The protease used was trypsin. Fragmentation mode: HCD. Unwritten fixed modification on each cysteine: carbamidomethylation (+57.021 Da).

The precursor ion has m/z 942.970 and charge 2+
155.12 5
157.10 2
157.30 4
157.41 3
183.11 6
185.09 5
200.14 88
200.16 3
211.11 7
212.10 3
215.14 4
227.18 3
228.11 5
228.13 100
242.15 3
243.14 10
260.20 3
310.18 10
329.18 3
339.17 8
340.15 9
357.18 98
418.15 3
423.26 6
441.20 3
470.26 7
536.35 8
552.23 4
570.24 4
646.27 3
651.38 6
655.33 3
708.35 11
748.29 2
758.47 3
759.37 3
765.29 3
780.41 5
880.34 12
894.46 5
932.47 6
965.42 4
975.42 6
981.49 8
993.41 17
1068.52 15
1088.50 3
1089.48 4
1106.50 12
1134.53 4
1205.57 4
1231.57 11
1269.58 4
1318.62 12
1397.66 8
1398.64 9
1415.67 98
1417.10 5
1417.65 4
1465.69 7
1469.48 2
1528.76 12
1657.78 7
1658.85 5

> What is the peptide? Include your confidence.
NIELPSYSSNEDLIYK [near certain, 99%]

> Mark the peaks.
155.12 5 n/a
157.10 2 internal PS-CO
157.30 4 n/a
157.41 3 n/a
183.11 6 n/a
185.09 5 internal PS
200.14 88 a2
200.16 3 n/a
211.11 7 b2-NH3
212.10 3 n/a
215.14 4 internal IE-CO
227.18 3 internal LI
228.11 5 n/a
228.13 100 b2
242.15 3 n/a
243.14 10 internal IE
260.20 3 n/a
310.18 10 y2
329.18 3 a3
339.17 8 b3-H2O
340.15 9 b3-NH3
357.18 98 b3
418.15 3 n/a
423.26 6 y3
441.20 3 n/a
470.26 7 b4
536.35 8 y4
552.23 4 n/a
570.24 4 n/a
646.27 3 n/a
651.38 6 y5
655.33 3 n/a
708.35 11 n/a
748.29 2 n/a
758.47 3 n/a
759.37 3 n/a
765.29 3 n/a
780.41 5 y6
880.34 12 n/a
894.46 5 y7
932.47 6 n/a
965.42 4 n/a
975.42 6 n/a
981.49 8 y8
993.41 17 n/a
1068.52 15 y9
1088.50 3 b10-NH3
1089.48 4 n/a
1106.50 12 n/a
1134.53 4 n/a
1205.57 4 n/a
1231.57 11 n/a
1269.58 4 n/a
1318.62 12 y11
1397.66 8 y12-H2O
1398.64 9 y12-NH3
1415.67 98 y12
1417.10 5 n/a
1417.65 4 n/a
1465.69 7 n/a
1469.48 2 n/a
1528.76 12 y13
1657.78 7 y14
1658.85 5 n/a

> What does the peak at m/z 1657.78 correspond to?
Identity of m/z 1657.78: y14 - the last 14 residues (ELPSYSSNEDLIYK), charge 1+.